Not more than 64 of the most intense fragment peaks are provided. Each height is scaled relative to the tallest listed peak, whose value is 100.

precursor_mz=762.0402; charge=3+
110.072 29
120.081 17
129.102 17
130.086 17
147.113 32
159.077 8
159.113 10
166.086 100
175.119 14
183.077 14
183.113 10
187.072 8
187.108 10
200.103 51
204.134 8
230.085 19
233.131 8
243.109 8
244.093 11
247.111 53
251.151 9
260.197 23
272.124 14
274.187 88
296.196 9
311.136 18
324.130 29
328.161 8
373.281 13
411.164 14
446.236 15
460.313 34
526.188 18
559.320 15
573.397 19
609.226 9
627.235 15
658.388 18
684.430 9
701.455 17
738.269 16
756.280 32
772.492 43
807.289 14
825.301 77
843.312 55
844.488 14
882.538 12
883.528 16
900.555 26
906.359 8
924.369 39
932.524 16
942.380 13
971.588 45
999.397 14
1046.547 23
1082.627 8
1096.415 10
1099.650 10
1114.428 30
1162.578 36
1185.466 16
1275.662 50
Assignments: y1 +K 147.113, y2 +L 260.197, y3 +L 373.281, y4 +S 460.313, y5 +L 573.397, y6 +Q 701.455, y7 +A 772.492, y8 +Q 900.555, y9 +A 971.588, y10 +Q 1099.650, b2 +DA 187.072, b3 +H 324.130, b4 +S 411.164, b5 +D 526.188, b6 +T 627.235, b7 +E 756.280, b8 +S 843.312, b9 +V 942.380, b10 +G 999.397, b11 +D 1114.428, b12 +A 1185.466, y1-H2O 129.102, y1-NH3 130.086, y6-NH3 684.430, y8-H2O 882.538, y8-NH3 883.528, y10-NH3 1082.627, b6-H2O 609.226, b7-H2O 738.269, b8-H2O 825.301, b9-H2O 924.369, b11-H2O 1096.415, a2 159.077, internal SV-CO 159.113, internal SV 187.108, internal AQ 200.103, internal GDA 244.093, internal VGD 272.124, internal QAQ 328.161, imm(H) 110.072
Assignment: DAHSDTESVGDAQAQAQLSLLK
ID confidence: very high
Intensity explained: 60% | Order not shown by the fragments: D1-A2

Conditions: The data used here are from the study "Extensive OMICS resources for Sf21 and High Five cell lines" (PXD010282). The study covers Spodoptera frugiperda and Trichoplusia ni. Sample conditions: strain: Sf21; material: cells; extract: tryptic peptides, high pH reversed-phase prefractionated; method: MaxQuant Andromeda peak list, HCD FTMS. The peptides come from proteins digested with trypsin. Note that fragments of known charge are reported as if singly charged.